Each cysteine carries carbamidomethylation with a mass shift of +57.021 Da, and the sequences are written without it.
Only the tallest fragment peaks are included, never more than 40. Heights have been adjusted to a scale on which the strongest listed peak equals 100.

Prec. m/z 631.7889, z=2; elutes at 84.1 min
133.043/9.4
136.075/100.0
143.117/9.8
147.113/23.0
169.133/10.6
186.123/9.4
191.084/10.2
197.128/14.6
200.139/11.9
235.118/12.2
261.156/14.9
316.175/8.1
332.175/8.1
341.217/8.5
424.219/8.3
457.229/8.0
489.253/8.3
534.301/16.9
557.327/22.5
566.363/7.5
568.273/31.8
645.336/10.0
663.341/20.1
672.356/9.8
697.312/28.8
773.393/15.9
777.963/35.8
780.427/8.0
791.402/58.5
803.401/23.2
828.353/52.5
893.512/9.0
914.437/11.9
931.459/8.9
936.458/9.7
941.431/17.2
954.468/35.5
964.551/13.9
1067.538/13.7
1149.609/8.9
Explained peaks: 147.113 [y1 +K] | 557.327 [y5] | 672.356 [y6 +D] | 803.401 [y7 +M] | 931.459 [y8 +Q] | 200.139 [y2-H2O] | 914.437 [y8-NH3] | 457.229 [y8-H2O^2+]
First choice: [+42.0106]-ASMQMDPELAK (0.90)
PTMs: acetylation on the N-terminus
Elemental formula: C52H87N13O19S2
Calculated mass: 1261.5683 Da
Mass error: -4.0 ppm
Share of listed intensity explained: 16%
Bond coverage: 5 of 10
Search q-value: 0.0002
Observed mass: 1261.563 Da
Residues the ladder does not order: A1-M3, P7-A10
Likely co-fragmented peptide: HPVSLEQYLMEGSYNK, 3+, precursor 632.30. Ions: 235.118 [b2] | 261.156 [y2] | 424.219 [y3] | 534.301 [b5] | 568.273 [y5] | 697.312 [y6] | 791.402 [b7] | 828.353 [y7] | 954.468 [b8]

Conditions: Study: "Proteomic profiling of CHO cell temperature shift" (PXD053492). The sample under study is from Cricetulus griseus. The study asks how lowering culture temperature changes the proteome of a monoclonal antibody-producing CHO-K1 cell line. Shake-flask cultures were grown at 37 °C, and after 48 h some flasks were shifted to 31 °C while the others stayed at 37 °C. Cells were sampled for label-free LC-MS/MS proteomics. Conditions of this sample: strain: CHO-K1 (monoclonal antibody producing); material: cells; medium: SFM-II; treatment: temperature shift to 31 °C. The proteins were cleaved with trypsin. The measurements used Orbitrap Eclipse as the mass spectrometer and HCD for fragmentation.